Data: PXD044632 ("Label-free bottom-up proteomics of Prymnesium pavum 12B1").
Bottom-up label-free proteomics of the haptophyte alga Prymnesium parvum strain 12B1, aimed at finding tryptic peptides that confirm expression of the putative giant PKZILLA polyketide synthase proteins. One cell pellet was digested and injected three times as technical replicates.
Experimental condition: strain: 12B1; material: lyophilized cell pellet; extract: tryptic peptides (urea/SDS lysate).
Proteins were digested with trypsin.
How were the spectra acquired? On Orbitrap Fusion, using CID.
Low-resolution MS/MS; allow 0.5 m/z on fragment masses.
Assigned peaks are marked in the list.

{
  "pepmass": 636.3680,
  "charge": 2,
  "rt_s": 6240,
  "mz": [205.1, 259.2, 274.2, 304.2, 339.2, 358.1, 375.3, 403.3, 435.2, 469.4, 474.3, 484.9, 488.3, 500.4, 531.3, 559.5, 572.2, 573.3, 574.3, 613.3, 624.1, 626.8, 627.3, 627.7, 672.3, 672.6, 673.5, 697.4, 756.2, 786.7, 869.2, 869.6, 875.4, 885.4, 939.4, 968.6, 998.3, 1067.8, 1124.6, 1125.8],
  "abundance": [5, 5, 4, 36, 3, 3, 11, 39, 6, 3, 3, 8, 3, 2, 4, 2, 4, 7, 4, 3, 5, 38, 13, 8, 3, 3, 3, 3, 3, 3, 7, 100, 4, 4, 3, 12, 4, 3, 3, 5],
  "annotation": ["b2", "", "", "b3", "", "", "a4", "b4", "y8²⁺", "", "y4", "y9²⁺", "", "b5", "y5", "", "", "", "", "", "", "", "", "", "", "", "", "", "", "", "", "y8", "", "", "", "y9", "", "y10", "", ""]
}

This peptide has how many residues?
It contains 12 residues.

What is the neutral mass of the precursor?
1270.721 Da [(m/z − 1.00728) × 2].

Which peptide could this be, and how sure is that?
#1 GFVVPQLGDIVK	near certain, 99%